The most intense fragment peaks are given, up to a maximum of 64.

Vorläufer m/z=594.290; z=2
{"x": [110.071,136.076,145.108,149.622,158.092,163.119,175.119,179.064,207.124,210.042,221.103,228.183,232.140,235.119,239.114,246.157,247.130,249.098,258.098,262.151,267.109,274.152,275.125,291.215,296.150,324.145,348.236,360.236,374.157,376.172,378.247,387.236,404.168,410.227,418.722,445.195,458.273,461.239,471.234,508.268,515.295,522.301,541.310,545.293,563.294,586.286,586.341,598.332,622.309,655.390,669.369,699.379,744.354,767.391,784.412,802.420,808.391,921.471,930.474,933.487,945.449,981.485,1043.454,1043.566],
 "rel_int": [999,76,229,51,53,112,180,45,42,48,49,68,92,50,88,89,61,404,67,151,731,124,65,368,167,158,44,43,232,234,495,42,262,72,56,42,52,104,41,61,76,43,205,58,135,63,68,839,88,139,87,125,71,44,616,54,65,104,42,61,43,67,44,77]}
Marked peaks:
110.071  imm(H)
136.076  imm(Y)
145.108  intact tag
239.114  a2
247.130  int. HH-CO
249.098  b2-H2O
267.109  b2
275.125  int. HH
291.215  y1
296.150  int. HW-CO
324.145  int. HW
360.236  y2-H2O
376.172  a3
378.247  y2
404.168  b3
461.239  y6++
541.310  y3
598.332  y4
767.391  y5-NH3
784.412  y5
921.471  y6
Candidates:
1. (ac)-SHHWGYSK(itraq4) (high)
Mods: acetylation on the N-terminus and an iTRAQ 4-plex tag on K8
Chemical formula: C52[13C]3H74N15[15N]O14
Matched intensity: 66%
Precursor neutral mass: 1186.565 Da
Residues whose order the peaks leave open: S1-H2

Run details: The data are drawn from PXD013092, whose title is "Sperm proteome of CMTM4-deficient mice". This one is from Mus musculus. Digestion enzyme: trypsin. The instrument was Q Exactive.